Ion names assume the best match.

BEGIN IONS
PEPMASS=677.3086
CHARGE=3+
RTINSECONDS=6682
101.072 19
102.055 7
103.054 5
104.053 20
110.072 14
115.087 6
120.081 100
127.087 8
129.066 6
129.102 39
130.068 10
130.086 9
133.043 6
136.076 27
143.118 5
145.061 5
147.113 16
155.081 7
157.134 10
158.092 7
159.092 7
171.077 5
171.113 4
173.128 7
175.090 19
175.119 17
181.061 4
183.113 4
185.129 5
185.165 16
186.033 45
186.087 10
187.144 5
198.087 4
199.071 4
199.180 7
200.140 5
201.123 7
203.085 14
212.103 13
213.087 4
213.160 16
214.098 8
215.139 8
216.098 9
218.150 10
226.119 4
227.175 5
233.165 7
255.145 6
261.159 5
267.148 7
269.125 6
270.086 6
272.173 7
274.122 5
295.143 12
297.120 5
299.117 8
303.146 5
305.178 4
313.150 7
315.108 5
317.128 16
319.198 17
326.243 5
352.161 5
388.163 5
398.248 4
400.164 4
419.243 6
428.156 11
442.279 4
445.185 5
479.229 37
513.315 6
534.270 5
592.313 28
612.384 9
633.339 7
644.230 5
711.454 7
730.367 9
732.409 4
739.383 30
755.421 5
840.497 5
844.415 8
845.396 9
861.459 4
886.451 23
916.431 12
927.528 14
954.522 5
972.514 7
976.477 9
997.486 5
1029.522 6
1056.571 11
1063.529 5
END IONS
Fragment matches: 147.11 [y1 +K]; 218.15 [y2 +A]; 319.20 [y3 +T]; 479.23 [y4 +C(+57.02)]; 592.31 [y5 +I]; 739.38 [y6 +F]; 886.45 [y7 +F]; 203.09 [b2 +MA]; 317.13 [b3 +N]; 388.16 [b4 +A]; 445.19 [b5 +G]; 129.10 [y1-H2O]; 130.09 [y1-NH3]; 200.14 [y2-H2O]; 201.12 [y2-NH3]; 997.49 [y8-NH3]; 299.12 [b3-H2O]; 428.16 [b5-NH3]; 175.09 [a2]; 226.12 [int AGP]; 269.13 [int GPN]; 295.14 [int PNT-H2O]; 313.15 [int PNT]; 101.07 [immonium Q]; 104.05 [immonium M]; 120.08 [immonium F]; 133.04 [immonium C(cam)]
Ranked matches: {"MANAGPNTN(+0.98)GSQFFIC(+57.02)TAK": "likely, 80%", "MANAGPN(+0.98)TNGSQFFIC(+57.02)TAK": "unlikely, 10%", "MANAGPNTNGSQ(+0.98)FFIC(+57.02)TAK": "unlikely, 5%"}
Neutral mass: 2028.904 Da

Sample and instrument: Material from Homo sapiens was analysed. The study maps proteome changes in primary human peripheral blood mononuclear cells after inflammatory stimulation and after additional treatment with the anti-inflammatory drug dexamethasone. This dataset holds only the cytoplasmic protein fractions of stimulated, dexamethasone-treated cells from three donors, each measured in several runs. Recorded for this sample: material: peripheral blood mononuclear cells; treatment: inflammatory stimulation plus dexamethasone; extract: cytoplasmic proteins. The technique used to fragment the peptides was HCD.